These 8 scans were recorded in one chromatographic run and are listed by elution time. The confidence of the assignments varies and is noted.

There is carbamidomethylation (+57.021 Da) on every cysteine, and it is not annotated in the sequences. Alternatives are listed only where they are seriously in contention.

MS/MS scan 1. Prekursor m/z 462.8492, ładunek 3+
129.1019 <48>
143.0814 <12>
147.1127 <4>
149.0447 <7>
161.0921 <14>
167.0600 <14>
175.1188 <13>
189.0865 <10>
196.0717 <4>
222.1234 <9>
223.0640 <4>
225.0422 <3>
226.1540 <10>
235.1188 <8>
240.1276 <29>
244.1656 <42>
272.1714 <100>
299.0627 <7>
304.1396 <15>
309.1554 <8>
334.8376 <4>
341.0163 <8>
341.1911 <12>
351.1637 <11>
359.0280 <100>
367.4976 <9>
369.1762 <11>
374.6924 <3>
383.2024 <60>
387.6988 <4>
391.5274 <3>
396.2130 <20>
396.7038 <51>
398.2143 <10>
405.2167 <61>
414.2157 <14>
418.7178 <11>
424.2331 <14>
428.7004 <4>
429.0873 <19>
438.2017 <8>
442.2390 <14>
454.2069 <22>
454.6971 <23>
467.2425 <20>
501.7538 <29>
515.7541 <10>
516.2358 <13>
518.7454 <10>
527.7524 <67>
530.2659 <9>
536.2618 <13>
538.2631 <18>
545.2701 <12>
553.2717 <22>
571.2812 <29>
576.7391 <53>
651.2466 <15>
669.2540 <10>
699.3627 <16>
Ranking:
- TSS[Phospho]PHKEES[Phospho]PK	80%
- T[Phospho]SSPHKEES[Phospho]PK	10%
- TS[Phospho]SPHKEES[Phospho]PK	5%
Localization is not certain.
Identified fragments (best match):
129.1019 <48> <y1-H2O+>
143.0814 <12> <n/a>
147.1127 <4> <y1+>
149.0447 <7> <n/a>
161.0921 <14> <a2+>
167.0600 <14> <n/a>
175.1188 <13> <n/a>
189.0865 <10> <b2+>
196.0717 <4> <n/a>
222.1234 <9> <n/a>
223.0640 <4> <n/a>
225.0422 <3> <n/a>
226.1540 <10> <y2-H2O+>
235.1188 <8> <n/a>
240.1276 <29> <n/a>
244.1656 <42> <y2+>
272.1714 <100> <n/a>
299.0627 <7> <n/a>
304.1396 <15> <n/a>
309.1554 <8> <n/a>
334.8376 <4> <n/a>
341.0163 <8> <n/a>
341.1911 <12> <n/a>
351.1637 <11> <n/a>
359.0280 <100> <n/a>
367.4976 <9> <n/a>
369.1762 <11> <n/a>
374.6924 <3> <n/a>
383.2024 <60> <n/a>
387.6988 <4> <n/a>
391.5274 <3> <n/a>
396.2130 <20> <n/a>
396.7038 <51> <n/a>
398.2143 <10> <n/a>
405.2167 <61> <n/a>
414.2157 <14> <n/a>
418.7178 <11> <y7-H3PO4++>
424.2331 <14> <n/a>
428.7004 <4> <n/a>
429.0873 <19> <n/a>
438.2017 <8> <n/a>
442.2390 <14> <n/a>
454.2069 <22> <n/a>
454.6971 <23> <n/a>
467.2425 <20> <y8-H3PO4++>
501.7538 <29> <n/a>
515.7541 <10> <n/a>
516.2358 <13> <y8++>
518.7454 <10> <n/a>
527.7524 <67> <n/a>
530.2659 <9> <n/a>
536.2618 <13> <n/a>
538.2631 <18> <n/a>
545.2701 <12> <n/a>
553.2717 <22> <n/a>
571.2812 <29> <y5-H3PO4+>
576.7391 <53> <n/a>
651.2466 <15> <y5-H2O+>
669.2540 <10> <y5+>
699.3627 <16> <y6-H3PO4+>

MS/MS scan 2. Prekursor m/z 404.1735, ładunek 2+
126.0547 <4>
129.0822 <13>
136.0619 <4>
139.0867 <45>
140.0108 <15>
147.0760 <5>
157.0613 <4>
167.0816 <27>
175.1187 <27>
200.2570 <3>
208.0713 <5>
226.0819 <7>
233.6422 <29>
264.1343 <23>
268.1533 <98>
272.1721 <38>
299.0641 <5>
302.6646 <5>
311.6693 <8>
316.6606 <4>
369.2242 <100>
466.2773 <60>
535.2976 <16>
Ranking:
- SSS[Phospho]PPPR	98%
Modifications: phosphorylation on S3; Backbone bonds with an ion: 4 of 6
Identified fragments:
126.0547 <4> <n/a>
129.0822 <13> <n/a>
136.0619 <4> <n/a>
139.0867 <45> <n/a>
140.0108 <15> <n/a>
147.0760 <5> <a2+>
157.0613 <4> <b2-H2O+>
167.0816 <27> <n/a>
175.1187 <27> <y1+>
200.2570 <3> <n/a>
208.0713 <5> <n/a>
226.0819 <7> <n/a>
233.6422 <29> <y4++>
264.1343 <23> <n/a>
268.1533 <98> <y5-H3PO4++>
272.1721 <38> <y2+>
299.0641 <5> <n/a>
302.6646 <5> <n/a>
311.6693 <8> <y6-H3PO4++>
316.6606 <4> <n/a>
369.2242 <100> <y3+>
466.2773 <60> <y4+>
535.2976 <16> <y5-H3PO4+>

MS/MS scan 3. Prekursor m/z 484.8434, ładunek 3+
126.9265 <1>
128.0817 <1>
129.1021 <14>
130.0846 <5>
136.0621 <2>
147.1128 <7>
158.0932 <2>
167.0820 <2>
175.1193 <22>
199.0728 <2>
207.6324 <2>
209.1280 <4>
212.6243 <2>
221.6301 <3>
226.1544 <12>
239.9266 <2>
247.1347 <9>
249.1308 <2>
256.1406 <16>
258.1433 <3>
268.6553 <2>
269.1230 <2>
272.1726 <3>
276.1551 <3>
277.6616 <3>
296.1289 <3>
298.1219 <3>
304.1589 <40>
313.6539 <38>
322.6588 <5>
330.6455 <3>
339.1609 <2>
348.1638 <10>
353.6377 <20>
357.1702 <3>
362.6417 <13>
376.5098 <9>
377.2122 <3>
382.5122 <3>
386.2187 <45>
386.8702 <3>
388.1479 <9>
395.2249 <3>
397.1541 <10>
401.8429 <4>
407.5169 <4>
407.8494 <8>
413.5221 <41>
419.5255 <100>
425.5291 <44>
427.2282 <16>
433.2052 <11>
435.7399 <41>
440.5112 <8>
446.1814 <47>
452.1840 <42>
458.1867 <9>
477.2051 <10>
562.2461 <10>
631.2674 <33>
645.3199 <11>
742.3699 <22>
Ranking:
- ERRS[Phospho]DS[Phospho]EEER	99%
Modifications: phosphorylation on S4 and phosphorylation on S6; Backbone bonds with an ion: 6 of 9
Identified fragments:
126.9265 <1> <n/a>
128.0817 <1> <n/a>
129.1021 <14> <n/a>
130.0846 <5> <n/a>
136.0621 <2> <n/a>
147.1128 <7> <n/a>
158.0932 <2> <y1-NH3+>
167.0820 <2> <n/a>
175.1193 <22> <y1+>
199.0728 <2> <n/a>
207.6324 <2> <n/a>
209.1280 <4> <n/a>
212.6243 <2> <b3-H2O++>
221.6301 <3> <b3++>
226.1544 <12> <n/a>
239.9266 <2> <n/a>
247.1347 <9> <n/a>
249.1308 <2> <n/a>
256.1406 <16> <b4-H3PO4++>
258.1433 <3> <n/a>
268.6553 <2> <n/a>
269.1230 <2> <b2-NH3+>
272.1726 <3> <n/a>
276.1551 <3> <n/a>
277.6616 <3> <n/a>
296.1289 <3> <n/a>
298.1219 <3> <n/a>
304.1589 <40> <y2+>
313.6539 <38> <b5-H3PO4++>
322.6588 <5> <n/a>
330.6455 <3> <n/a>
339.1609 <2> <n/a>
348.1638 <10> <n/a>
353.6377 <20> <b5-H2O++>
357.1702 <3> <n/a>
362.6417 <13> <b5++>
376.5098 <9> <n/a>
377.2122 <3> <n/a>
382.5122 <3> <n/a>
386.2187 <45> <n/a>
386.8702 <3> <n/a>
388.1479 <9> <n/a>
395.2249 <3> <n/a>
397.1541 <10> <b6-H3PO4++>
401.8429 <4> <n/a>
407.5169 <4> <n/a>
407.8494 <8> <n/a>
413.5221 <41> <n/a>
419.5255 <100> <n/a>
425.5291 <44> <n/a>
427.2282 <16> <n/a>
433.2052 <11> <y3+>
435.7399 <41> <n/a>
440.5112 <8> <n/a>
446.1814 <47> <n/a>
452.1840 <42> <p-H3PO4+++>
458.1867 <9> <n/a>
477.2051 <10> <n/a>
562.2461 <10> <y4+>
631.2674 <33> <y5-H3PO4+>
645.3199 <11> <n/a>
742.3699 <22> <n/a>

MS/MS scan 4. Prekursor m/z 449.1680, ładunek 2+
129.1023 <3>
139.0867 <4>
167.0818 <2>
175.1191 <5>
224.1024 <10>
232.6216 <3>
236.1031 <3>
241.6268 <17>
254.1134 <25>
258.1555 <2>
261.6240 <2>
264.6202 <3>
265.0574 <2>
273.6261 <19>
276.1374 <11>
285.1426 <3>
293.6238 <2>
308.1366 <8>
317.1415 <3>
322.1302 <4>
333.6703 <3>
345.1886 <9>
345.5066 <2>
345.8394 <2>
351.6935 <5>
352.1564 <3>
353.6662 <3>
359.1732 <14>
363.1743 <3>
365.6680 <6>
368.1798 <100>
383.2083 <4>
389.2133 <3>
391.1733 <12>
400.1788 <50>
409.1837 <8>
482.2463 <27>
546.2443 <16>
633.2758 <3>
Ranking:
- S[Phospho]PSHSM[Oxidation]R	99%
Modifications: phosphorylation on S1 and oxidation on M6; Backbone bonds with an ion: 5 of 6
Identified fragments:
129.1023 <3> <n/a>
139.0867 <4> <n/a>
167.0818 <2> <b2-H3PO4+>
175.1191 <5> <y1+>
224.1024 <10> <n/a>
232.6216 <3> <n/a>
236.1031 <3> <n/a>
241.6268 <17> <y4-CH4SO++>
254.1134 <25> <b3-H3PO4+>
258.1555 <2> <y2-CH4SO+>
261.6240 <2> <n/a>
264.6202 <3> <y4-H2O++>
265.0574 <2> <b2+>
273.6261 <19> <y4++>
276.1374 <11> <n/a>
285.1426 <3> <y5-CH4SO++>
293.6238 <2> <n/a>
308.1366 <8> <y5-H2O++>
317.1415 <3> <y5++>
322.1302 <4> <n/a>
333.6703 <3> <y6-CH4SO++>
345.1886 <9> <y3-CH4SO+>
345.5066 <2> <n/a>
345.8394 <2> <n/a>
351.6935 <5> <n/a>
352.1564 <3> <n/a>
353.6662 <3> <n/a>
359.1732 <14> <n/a>
363.1743 <3> <n/a>
365.6680 <6> <y6++>
368.1798 <100> <n/a>
383.2083 <4> <n/a>
389.2133 <3> <n/a>
391.1733 <12> <b4-H3PO4+>
400.1788 <50> <p-H3PO4++>
409.1837 <8> <y3+>
482.2463 <27> <y4-CH4SO+>
546.2443 <16> <y4+>
633.2758 <3> <y5+>

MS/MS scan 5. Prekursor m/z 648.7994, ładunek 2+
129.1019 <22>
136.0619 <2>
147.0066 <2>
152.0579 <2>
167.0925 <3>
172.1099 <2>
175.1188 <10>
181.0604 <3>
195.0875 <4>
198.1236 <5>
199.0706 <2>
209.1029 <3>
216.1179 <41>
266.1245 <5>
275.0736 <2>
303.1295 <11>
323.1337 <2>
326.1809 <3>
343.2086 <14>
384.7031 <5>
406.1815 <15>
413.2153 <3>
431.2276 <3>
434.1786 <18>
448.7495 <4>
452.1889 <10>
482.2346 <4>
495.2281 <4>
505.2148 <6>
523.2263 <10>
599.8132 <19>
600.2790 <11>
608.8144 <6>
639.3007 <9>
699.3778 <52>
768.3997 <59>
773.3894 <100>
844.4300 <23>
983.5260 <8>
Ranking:
- SQSKS[Phospho]PTGTPAR	99%
Modifications: phosphorylation on S5; Backbone bonds with an ion: 5 of 11
Identified fragments:
129.1019 <22> <n/a>
136.0619 <2> <n/a>
147.0066 <2> <n/a>
152.0579 <2> <n/a>
167.0925 <3> <n/a>
172.1099 <2> <n/a>
175.1188 <10> <y1+>
181.0604 <3> <n/a>
195.0875 <4> <n/a>
198.1236 <5> <n/a>
199.0706 <2> <b2-NH3+>
209.1029 <3> <n/a>
216.1179 <41> <n/a>
266.1245 <5> <n/a>
275.0736 <2> <n/a>
303.1295 <11> <b3+>
323.1337 <2> <n/a>
326.1809 <3> <y3-NH3+>
343.2086 <14> <y3+>
384.7031 <5> <y8-H3PO4++>
406.1815 <15> <n/a>
413.2153 <3> <b4-H2O+>
431.2276 <3> <b4+>
434.1786 <18> <n/a>
448.7495 <4> <y9-H3PO4++>
452.1889 <10> <n/a>
482.2346 <4> <n/a>
495.2281 <4> <n/a>
505.2148 <6> <n/a>
523.2263 <10> <n/a>
599.8132 <19> <p-H3PO4++>
600.2790 <11> <n/a>
608.8144 <6> <n/a>
639.3007 <9> <n/a>
699.3778 <52> <y7+>
768.3997 <59> <y8-H3PO4+>
773.3894 <100> <n/a>
844.4300 <23> <n/a>
983.5260 <8> <y10-H3PO4+>

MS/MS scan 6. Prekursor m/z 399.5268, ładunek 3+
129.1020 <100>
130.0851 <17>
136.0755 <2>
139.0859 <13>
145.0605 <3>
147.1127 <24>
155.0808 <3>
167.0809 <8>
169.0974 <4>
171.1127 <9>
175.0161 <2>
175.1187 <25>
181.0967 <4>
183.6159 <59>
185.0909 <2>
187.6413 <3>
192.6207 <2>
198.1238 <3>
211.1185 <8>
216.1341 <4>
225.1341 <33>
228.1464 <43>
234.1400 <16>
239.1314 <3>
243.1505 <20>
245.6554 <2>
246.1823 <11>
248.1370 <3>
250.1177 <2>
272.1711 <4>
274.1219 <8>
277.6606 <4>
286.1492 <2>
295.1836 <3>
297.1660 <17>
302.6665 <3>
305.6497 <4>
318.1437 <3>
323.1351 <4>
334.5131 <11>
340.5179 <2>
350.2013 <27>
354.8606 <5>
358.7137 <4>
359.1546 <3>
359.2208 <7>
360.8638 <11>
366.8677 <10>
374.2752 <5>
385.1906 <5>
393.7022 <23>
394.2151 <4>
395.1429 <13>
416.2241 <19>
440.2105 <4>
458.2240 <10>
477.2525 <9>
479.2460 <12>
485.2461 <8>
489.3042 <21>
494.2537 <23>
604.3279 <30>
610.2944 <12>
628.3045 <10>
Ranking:
- ARS[Phospho]PTDDKVK	99%
Modifications: phosphorylation on S3; Backbone bonds with an ion: 7 of 9
Identified fragments:
129.1020 <100> <y1-H2O+>
130.0851 <17> <y1-NH3+>
136.0755 <2> <n/a>
139.0859 <13> <n/a>
145.0605 <3> <n/a>
147.1127 <24> <y1+>
155.0808 <3> <n/a>
167.0809 <8> <n/a>
169.0974 <4> <n/a>
171.1127 <9> <n/a>
175.0161 <2> <n/a>
175.1187 <25> <n/a>
181.0967 <4> <n/a>
183.6159 <59> <n/a>
185.0909 <2> <n/a>
187.6413 <3> <y3++>
192.6207 <2> <n/a>
198.1238 <3> <n/a>
211.1185 <8> <b2-NH3+>
216.1341 <4> <n/a>
225.1341 <33> <n/a>
228.1464 <43> <b2+>
234.1400 <16> <n/a>
239.1314 <3> <n/a>
243.1505 <20> <n/a>
245.6554 <2> <n/a>
246.1823 <11> <y2+>
248.1370 <3> <b5-H3PO4++>
250.1177 <2> <n/a>
272.1711 <4> <n/a>
274.1219 <8> <n/a>
277.6606 <4> <n/a>
286.1492 <2> <n/a>
295.1836 <3> <n/a>
297.1660 <17> <b3-H3PO4+>
302.6665 <3> <y5++>
305.6497 <4> <b6-H3PO4++>
318.1437 <3> <n/a>
323.1351 <4> <n/a>
334.5131 <11> <n/a>
340.5179 <2> <n/a>
350.2013 <27> <n/a>
354.8606 <5> <n/a>
358.7137 <4> <n/a>
359.1546 <3> <internal-DDK>
359.2208 <7> <n/a>
360.8638 <11> <n/a>
366.8677 <10> <p-H3PO4+++>
374.2752 <5> <y3+>
385.1906 <5> <n/a>
393.7022 <23> <n/a>
394.2151 <4> <b4-H3PO4+>
395.1429 <13> <b3+>
416.2241 <19> <n/a>
440.2105 <4> <n/a>
458.2240 <10> <internal-DDKV>
477.2525 <9> <n/a>
479.2460 <12> <n/a>
485.2461 <8> <n/a>
489.3042 <21> <y4+>
494.2537 <23> <n/a>
604.3279 <30> <y5+>
610.2944 <12> <b6-H3PO4+>
628.3045 <10> <n/a>

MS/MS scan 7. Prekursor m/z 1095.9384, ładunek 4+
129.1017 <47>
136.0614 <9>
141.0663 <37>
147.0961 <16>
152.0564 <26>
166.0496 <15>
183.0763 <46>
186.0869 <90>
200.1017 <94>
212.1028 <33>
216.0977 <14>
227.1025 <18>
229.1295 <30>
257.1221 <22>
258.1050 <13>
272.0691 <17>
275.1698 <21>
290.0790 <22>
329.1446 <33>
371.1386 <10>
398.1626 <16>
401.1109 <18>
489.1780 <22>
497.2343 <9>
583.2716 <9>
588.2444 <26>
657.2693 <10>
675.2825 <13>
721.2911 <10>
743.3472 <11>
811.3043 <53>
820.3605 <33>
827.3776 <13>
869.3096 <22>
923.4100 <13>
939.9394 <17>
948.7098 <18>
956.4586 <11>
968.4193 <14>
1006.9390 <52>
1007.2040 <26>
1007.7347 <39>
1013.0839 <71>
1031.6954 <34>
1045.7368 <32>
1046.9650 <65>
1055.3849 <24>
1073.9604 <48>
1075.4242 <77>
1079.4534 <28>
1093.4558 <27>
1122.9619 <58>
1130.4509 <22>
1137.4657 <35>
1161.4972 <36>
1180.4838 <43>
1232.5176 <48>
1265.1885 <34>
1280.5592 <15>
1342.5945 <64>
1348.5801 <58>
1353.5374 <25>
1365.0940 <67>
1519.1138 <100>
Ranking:
- AQECVSQASSPTPPHGYAHQPALMHSES[Phospho]MEEDCSCEGAK	50%
- AQECVSQASSPTPPHGYAHQPALMHS[Phospho]ESMEEDCSCEGAK	40%
Localization is not certain.
Identified fragments (best match):
129.1017 <47> <y1-H2O+>
136.0614 <9> <n/a>
141.0663 <37> <n/a>
147.0961 <16> <n/a>
152.0564 <26> <n/a>
166.0496 <15> <n/a>
183.0763 <46> <b2-NH3+>
186.0869 <90> <n/a>
200.1017 <94> <b2+>
212.1028 <33> <n/a>
216.0977 <14> <n/a>
227.1025 <18> <n/a>
229.1295 <30> <n/a>
257.1221 <22> <n/a>
258.1050 <13> <n/a>
272.0691 <17> <n/a>
275.1698 <21> <y3+>
290.0790 <22> <n/a>
329.1446 <33> <b3+>
371.1386 <10> <n/a>
398.1626 <16> <n/a>
401.1109 <18> <n/a>
489.1780 <22> <b4+>
497.2343 <9> <n/a>
583.2716 <9> <n/a>
588.2444 <26> <b5+>
657.2693 <10> <b6-H2O+>
675.2825 <13> <b6+>
721.2911 <10> <n/a>
743.3472 <11> <n/a>
811.3043 <53> <y7+>
820.3605 <33> <n/a>
827.3776 <13> <n/a>
869.3096 <22> <y15-H3PO4++>
923.4100 <13> <n/a>
939.9394 <17> <n/a>
948.7098 <18> <n/a>
956.4586 <11> <n/a>
968.4193 <14> <n/a>
1006.9390 <52> <n/a>
1007.2040 <26> <n/a>
1007.7347 <39> <n/a>
1013.0839 <71> <n/a>
1031.6954 <34> <n/a>
1045.7368 <32> <y27+++>
1046.9650 <65> <n/a>
1055.3849 <24> <y9+>
1073.9604 <48> <n/a>
1075.4242 <77> <y19-H3PO4++>
1079.4534 <28> <n/a>
1093.4558 <27> <n/a>
1122.9619 <58> <n/a>
1130.4509 <22> <n/a>
1137.4657 <35> <n/a>
1161.4972 <36> <n/a>
1180.4838 <43> <n/a>
1232.5176 <48> <n/a>
1265.1885 <34> <y34+++>
1280.5592 <15> <n/a>
1342.5945 <64> <n/a>
1348.5801 <58> <n/a>
1353.5374 <25> <y24-H3PO4++>
1365.0940 <67> <n/a>
1519.1138 <100> <y27-H3PO4++>

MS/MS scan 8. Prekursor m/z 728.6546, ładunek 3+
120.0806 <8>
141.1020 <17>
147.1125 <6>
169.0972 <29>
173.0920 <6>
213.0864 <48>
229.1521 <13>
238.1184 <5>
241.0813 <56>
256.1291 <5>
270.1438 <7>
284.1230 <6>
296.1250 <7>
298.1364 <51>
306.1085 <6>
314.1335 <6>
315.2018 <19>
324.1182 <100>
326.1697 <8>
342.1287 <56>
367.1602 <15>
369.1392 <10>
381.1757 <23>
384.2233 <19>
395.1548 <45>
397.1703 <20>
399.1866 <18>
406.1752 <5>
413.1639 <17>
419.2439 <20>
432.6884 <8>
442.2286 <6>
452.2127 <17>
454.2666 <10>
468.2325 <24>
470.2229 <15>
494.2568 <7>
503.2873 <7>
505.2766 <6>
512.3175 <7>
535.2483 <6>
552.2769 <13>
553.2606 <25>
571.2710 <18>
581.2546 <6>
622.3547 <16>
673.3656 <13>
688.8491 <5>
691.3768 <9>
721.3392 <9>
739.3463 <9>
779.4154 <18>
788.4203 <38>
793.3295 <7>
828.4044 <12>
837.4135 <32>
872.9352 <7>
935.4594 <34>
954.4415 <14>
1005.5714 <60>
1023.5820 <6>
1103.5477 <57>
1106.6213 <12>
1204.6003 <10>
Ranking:
- [Acetyl]-S[Phospho]ETAPAETATPAPVEKS[Phospho]PAK	90%
- [Acetyl]-SET[Phospho]APAETATPAPVEKS[Phospho]PAK	10%
Localization is not certain.
Modifications: acetylation on the N-terminus, phosphorylation on S1 and phosphorylation on S17; Backbone bonds with an ion: 9 of 19
Identified fragments (best match):
120.0806 <8> <n/a>
141.1020 <17> <internal-AP-CO>
147.1125 <6> <y1+>
169.0972 <29> <internal-AP>
173.0920 <6> <internal-TA>
213.0864 <48> <n/a>
229.1521 <13> <n/a>
238.1184 <5> <n/a>
241.0813 <56> <b2-H3PO4+>
256.1291 <5> <n/a>
270.1438 <7> <internal-TAP>
284.1230 <6> <n/a>
296.1250 <7> <n/a>
298.1364 <51> <n/a>
306.1085 <6> <n/a>
314.1335 <6> <n/a>
315.2018 <19> <y3+>
324.1182 <100> <n/a>
326.1697 <8> <internal-PVE>
342.1287 <56> <b3-H3PO4+>
367.1602 <15> <n/a>
369.1392 <10> <n/a>
381.1757 <23> <n/a>
384.2233 <19> <y4-H3PO4+>
395.1548 <45> <n/a>
397.1703 <20> <n/a>
399.1866 <18> <internal-ETAP>
406.1752 <5> <n/a>
413.1639 <17> <b4-H3PO4+>
419.2439 <20> <y8-H3PO4++>
432.6884 <8> <n/a>
442.2286 <6> <n/a>
452.2127 <17> <n/a>
454.2666 <10> <internal-PVEK>
468.2325 <24> <y8++>
470.2229 <15> <internal-PAETA>
494.2568 <7> <internal-PAPVE>
503.2873 <7> <y10-H3PO4++>
505.2766 <6> <n/a>
512.3175 <7> <y5-H3PO4+>
535.2483 <6> <n/a>
552.2769 <13> <y10++>
553.2606 <25> <n/a>
571.2710 <18> <internal-PAETAT>
581.2546 <6> <b6-H3PO4+>
622.3547 <16> <internal-PAPVEK>
673.3656 <13> <n/a>
688.8491 <5> <y13++>
691.3768 <9> <n/a>
721.3392 <9> <y6-H2O+>
739.3463 <9> <y6+>
779.4154 <18> <n/a>
788.4203 <38> <y16-H3PO4++>
793.3295 <7> <n/a>
828.4044 <12> <y16-H2O++>
837.4135 <32> <y16++>
872.9352 <7> <y17++>
935.4594 <34> <y8+>
954.4415 <14> <n/a>
1005.5714 <60> <y10-H3PO4+>
1023.5820 <6> <n/a>
1103.5477 <57> <y10+>
1106.6213 <12> <y11-H3PO4+>
1204.6003 <10> <y11+>

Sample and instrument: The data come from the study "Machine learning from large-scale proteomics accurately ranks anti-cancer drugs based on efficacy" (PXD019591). Organism: Homo sapiens. Recorded for this sample: material: cancer cell line. Digestion enzyme: trypsin. Mass spectrometer used: Q Exactive Plus.